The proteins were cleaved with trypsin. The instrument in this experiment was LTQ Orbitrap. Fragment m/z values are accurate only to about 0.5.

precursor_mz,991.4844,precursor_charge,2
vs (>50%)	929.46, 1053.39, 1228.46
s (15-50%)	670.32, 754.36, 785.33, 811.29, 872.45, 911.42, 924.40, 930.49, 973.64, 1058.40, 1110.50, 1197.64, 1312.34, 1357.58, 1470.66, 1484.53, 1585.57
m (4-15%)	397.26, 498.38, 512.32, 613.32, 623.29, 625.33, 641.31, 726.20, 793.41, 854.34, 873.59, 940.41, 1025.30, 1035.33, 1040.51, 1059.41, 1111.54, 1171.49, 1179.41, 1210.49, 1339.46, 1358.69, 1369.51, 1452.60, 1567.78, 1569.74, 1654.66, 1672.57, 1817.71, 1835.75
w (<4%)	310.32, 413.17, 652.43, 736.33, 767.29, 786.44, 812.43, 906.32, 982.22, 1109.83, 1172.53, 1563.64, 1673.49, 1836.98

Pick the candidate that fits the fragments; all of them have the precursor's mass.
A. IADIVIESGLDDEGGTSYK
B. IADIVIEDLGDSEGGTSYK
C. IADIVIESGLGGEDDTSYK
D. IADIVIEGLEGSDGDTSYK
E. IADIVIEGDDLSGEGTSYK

D: IADIVIEGLEGSDGDTSYK.

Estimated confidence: confident, 99%
Marked peaks: 310.32 -> y2; 397.26 -> y3; 413.17 -> b4; 498.38 -> y4; 512.32 -> b5; 613.32 -> y5; 625.33 -> b6; 670.32 -> y6; 726.20 -> a7; 736.33 -> b7-H2O; 754.36 -> b7; 767.29 -> y7-H2O; 785.33 -> y7; 786.44 -> y7 isotope; 793.41 -> b8-H2O; 811.29 -> b8; 812.43 -> b8 isotope; 854.34 -> y8-H2O; 872.45 -> y8; 873.59 -> y8 isotope; 906.32 -> b9-H2O; 911.42 -> y9-H2O; 924.40 -> b9; 929.46 -> y9; 930.49 -> y9 isotope; 1035.33 -> b10-H2O; 1053.39 -> b10; 1058.40 -> y10; 1059.41 -> y10 isotope; 1110.50 -> b11; 1111.54 -> b11 isotope; 1171.49 -> y11; 1172.53 -> y11 isotope; 1179.41 -> b12-H2O; 1197.64 -> b12; 1210.49 -> y12-H2O; 1228.46 -> y12; 1339.46 -> y13-H2O; 1357.58 -> y13; 1358.69 -> y13 isotope; 1369.51 -> b14; 1452.60 -> y14-H2O; 1470.66 -> y14; 1484.53 -> b15; 1567.78 -> b16-H2O; 1569.74 -> y15; 1585.57 -> b16; 1654.66 -> b17-H2O; 1672.57 -> b17; 1673.49 -> b17 isotope; 1817.71 -> b18-H2O; 1835.75 -> b18